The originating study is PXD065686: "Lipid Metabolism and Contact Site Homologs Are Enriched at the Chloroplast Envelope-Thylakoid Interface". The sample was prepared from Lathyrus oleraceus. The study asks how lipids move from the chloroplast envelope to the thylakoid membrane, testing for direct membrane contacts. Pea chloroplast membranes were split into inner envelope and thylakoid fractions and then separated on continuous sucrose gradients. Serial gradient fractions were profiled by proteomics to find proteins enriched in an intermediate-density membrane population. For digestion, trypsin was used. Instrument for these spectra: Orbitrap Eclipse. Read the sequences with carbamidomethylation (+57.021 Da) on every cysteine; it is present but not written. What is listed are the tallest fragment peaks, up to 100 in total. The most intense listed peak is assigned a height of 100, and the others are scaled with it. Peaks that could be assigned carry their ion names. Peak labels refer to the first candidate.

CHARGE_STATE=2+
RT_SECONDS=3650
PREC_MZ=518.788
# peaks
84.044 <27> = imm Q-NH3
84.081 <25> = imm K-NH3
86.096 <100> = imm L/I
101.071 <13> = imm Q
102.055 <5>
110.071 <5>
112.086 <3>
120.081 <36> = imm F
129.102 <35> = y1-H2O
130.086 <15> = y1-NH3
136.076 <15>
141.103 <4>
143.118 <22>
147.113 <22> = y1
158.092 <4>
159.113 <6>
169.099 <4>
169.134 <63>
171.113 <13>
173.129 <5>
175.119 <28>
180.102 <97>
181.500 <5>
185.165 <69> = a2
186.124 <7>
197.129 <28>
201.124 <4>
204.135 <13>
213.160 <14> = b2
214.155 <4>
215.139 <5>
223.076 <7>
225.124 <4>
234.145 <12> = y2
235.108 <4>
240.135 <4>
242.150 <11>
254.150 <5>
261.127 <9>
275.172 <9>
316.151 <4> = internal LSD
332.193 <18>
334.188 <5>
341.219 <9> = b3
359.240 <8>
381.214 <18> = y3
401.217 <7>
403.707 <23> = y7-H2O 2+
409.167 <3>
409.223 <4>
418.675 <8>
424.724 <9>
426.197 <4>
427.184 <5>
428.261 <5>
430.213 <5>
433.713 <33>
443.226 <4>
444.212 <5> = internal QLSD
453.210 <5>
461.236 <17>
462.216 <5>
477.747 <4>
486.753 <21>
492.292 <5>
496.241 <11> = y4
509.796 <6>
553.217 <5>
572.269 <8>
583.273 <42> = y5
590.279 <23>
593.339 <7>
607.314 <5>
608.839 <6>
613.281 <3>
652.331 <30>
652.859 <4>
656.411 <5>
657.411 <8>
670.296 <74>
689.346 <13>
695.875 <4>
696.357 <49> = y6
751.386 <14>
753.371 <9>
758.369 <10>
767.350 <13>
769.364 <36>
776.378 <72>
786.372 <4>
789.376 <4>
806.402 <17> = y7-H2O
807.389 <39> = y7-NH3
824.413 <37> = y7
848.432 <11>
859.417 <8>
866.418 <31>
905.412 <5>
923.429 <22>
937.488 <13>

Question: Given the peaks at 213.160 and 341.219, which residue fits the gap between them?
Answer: Observed difference: 128.059. Matching residue: glutamine (Q). Residue mass: 128.059.

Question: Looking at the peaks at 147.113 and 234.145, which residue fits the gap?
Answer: The gap amounts to 87.032; the matching residue is serine (S) at residue mass 87.032.

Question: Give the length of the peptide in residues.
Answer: Number of residues: 9.

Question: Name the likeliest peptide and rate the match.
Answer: VLQLSDFSK 99%

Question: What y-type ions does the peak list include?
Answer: y1, y2, y3, y4, y5, y6 and y7.

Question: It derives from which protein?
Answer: HAD-like domain-containing protein (KIW84_033594, A0A9D5B041, Pisum sativum), residues 257 to 265.

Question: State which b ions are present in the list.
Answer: b2 and b3.